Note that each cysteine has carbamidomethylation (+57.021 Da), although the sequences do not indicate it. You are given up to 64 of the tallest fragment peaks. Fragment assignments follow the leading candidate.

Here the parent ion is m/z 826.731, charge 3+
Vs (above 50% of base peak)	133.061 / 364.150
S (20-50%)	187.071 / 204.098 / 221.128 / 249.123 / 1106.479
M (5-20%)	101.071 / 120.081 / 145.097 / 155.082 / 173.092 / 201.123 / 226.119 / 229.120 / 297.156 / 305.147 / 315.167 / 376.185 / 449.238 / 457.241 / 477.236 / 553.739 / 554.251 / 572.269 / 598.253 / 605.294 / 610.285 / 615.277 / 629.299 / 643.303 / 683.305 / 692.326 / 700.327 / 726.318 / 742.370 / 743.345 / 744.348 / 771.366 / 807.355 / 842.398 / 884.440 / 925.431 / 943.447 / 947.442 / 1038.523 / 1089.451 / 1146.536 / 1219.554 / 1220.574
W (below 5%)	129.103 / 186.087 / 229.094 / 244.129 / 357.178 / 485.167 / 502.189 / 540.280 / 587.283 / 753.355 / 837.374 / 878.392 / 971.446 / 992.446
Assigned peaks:
133.061	y1+
204.098	y2+
305.147	y3+
376.185	y4+
947.442	y10+
1146.536	y12+
249.123	b2+
364.150	b3+
477.236	b4+
605.294	b5+
692.326	b6+
807.355	b7+
878.392	b8+
992.446	b9+
1106.479	b10+
1219.554	b11+
186.087	y2-H2O+
187.071	y2-NH3+
615.277	y7-H2O+
744.348	y8-NH3+
587.283	b5-H2O+
1089.451	b10-NH3+
221.128	a2+
449.238	a4+
145.097	internal-AT-CO
155.082	internal-AT-H2O
173.092	internal-AT
201.123	internal-DL-CO
229.094	internal-NN
229.120	internal-DL
244.129	internal-KD
297.156	internal-GEK-H2O
315.167	internal-GEK
357.178	internal-DLQ
101.071	imm Q
120.081	imm F
First choice: TFDLQSDANNILAQGEKDAAATAN - 0.99
Mods: none; Calculated monoisotopic mass: 2477.1670 Da; Backbone bonds with an ion: 16 of 23; Protein: Mitochondrial import receptor subunit TOM22 (TOM22, P49334); Location: 129-152

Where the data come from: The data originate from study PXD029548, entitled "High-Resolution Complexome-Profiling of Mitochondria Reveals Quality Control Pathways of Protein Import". The sample analysed here came from Saccharomyces cerevisiae. Sample conditions: material: isolated mitochondria; extract: digitonin-solubilised protein complexes, blue native gel slice; fraction: gel slice 113. The peptides come from proteins digested with trypsin. What were the spectra measured on? Orbitrap Exploris 480.